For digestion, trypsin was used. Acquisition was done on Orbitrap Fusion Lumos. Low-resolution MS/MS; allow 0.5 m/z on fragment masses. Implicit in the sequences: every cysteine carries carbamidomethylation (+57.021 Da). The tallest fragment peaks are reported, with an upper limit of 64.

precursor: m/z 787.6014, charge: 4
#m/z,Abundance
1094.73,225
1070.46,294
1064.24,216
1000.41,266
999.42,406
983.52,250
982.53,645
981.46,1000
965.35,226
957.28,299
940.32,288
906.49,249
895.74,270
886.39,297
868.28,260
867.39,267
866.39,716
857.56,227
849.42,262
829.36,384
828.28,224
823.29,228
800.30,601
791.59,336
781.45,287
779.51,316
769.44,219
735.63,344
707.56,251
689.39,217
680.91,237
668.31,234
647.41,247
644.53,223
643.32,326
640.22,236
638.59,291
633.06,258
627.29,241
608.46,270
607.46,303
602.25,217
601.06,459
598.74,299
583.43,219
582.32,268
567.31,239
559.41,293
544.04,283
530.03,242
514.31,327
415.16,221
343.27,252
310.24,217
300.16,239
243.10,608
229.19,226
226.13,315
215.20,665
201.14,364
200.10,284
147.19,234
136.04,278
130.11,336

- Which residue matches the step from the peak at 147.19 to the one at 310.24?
  A difference of 163.05 is observed; it matches tyrosine (Y), residue mass 163.06.

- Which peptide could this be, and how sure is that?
  LEGADDRLEADDS[Phospho]DDLENIDSGDLALYK [confident]

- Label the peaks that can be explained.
  136.04 -> immonium Y; 147.19 -> y1; 215.20 -> a2; 243.10 -> b2; 300.16 -> b3; 310.24 -> y2; 601.06 -> b6; 602.25 -> b6 isotope; 607.46 -> y5; 779.51 -> y7; 791.59 -> b14++; 800.30 -> b15-H3PO4++; 849.42 -> b15++ or y8-NH3; 866.39 -> y8; 867.39 -> y8 isotope; 981.46 -> y9; 982.53 -> y9 isotope; 999.42 -> b9; 1000.41 -> b9 isotope; 1070.46 -> b10

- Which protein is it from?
  Translation machinery-associated protein 17 (TMA17, Q12513), residues 56 to 83.

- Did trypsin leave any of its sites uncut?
  Missed sites: 1, after R7.

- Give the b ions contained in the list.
  b2, b3, b6, b9, b10 and b14.